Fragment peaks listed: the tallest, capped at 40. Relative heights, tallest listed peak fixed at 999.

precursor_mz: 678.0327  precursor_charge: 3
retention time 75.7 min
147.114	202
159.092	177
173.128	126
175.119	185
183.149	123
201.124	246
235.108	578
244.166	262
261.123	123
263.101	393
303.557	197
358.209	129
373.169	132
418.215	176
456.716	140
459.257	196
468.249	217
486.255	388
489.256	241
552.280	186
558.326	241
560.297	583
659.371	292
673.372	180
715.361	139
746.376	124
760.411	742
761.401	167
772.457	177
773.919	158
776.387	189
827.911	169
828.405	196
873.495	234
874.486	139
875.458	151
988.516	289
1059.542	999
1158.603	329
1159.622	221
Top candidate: (ac)-SDKLPYKVADISLAAWGR
Confidence in the match: 0.99
Precursor mass error: -1.3 ppm | Matched intensity: 55% | Protein: Adenosylhomocysteinase (AHCY, Q3MHL4) | Protein positions: 2-19 | Taxon: Bos taurus | Observed mass: 2031.076 Da | Residues the ladder does not order: S1-K3, P5-Y6, K7-V8, W16-G17
Ion assignments: 175.12 y1+, 418.22 y3+, 489.26 y4+, 560.30 y5+, 673.37 y6+, 760.41 y7+, 873.50 y8+, 988.52 y9+, 1059.54 y10+, 773.92 y14++, 373.17 b3+, 486.26 b4+, 746.38 b6+, 1159.62 b10+, 468.25 b4-H2O+, 173.13 int(IS-CO), 201.12 int(IS), 261.12 int(PY), 159.09 immonium W

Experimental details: Sampled organism(s): Bos taurus. The digest was prepared with trypsin. Analysis was carried out on Q Exactive HF.